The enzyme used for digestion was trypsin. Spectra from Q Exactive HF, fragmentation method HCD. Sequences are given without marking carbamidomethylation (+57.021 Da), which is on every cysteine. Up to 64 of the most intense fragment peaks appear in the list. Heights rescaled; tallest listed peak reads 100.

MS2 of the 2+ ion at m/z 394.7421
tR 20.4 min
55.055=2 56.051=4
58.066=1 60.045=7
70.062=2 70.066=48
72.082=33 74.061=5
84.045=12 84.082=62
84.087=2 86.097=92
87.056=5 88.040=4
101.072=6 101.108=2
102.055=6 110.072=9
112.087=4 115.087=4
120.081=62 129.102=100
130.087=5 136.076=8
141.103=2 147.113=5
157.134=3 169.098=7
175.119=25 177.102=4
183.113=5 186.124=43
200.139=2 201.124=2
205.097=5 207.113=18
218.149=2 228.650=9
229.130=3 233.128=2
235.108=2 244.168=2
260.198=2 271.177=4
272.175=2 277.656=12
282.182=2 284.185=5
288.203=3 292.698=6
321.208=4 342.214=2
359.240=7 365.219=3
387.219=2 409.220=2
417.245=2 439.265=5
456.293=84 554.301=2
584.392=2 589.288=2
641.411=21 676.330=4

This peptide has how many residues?
The peptide has 7 residues.

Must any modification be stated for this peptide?
None to report.

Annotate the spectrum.
175.119 [y1 +R]; 288.203 [y2 +L]; 359.240 [y3 +A]; 456.293 [y4 +P]; 228.650 [y4 2+]; 584.392 [y5 +K]; 292.698 [y5 2+]; 641.411 [y6 +G]; 321.208 [y6 2+]; 205.097 [b2 +FG]; 271.177 [y2-NH3]; 342.214 [y3-NH3]; 439.265 [y4-NH3]; 284.185 [y5-NH3 2+]; 207.113 [b4-NH3 2+]; 177.102 [a2]; 141.103 [internal-PA-CO]; 169.098 [internal-PA]; 186.124 [internal-GK]; 282.182 [internal-PAL]; 70.066 [immonium P]; 84.082 [immonium K-NH3]; 86.097 [immonium L/I]; 101.108 [immonium K]; 112.087 [immonium R-NH3]; 120.081 [immonium F]

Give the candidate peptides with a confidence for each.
{"FGKPALR": "confident"}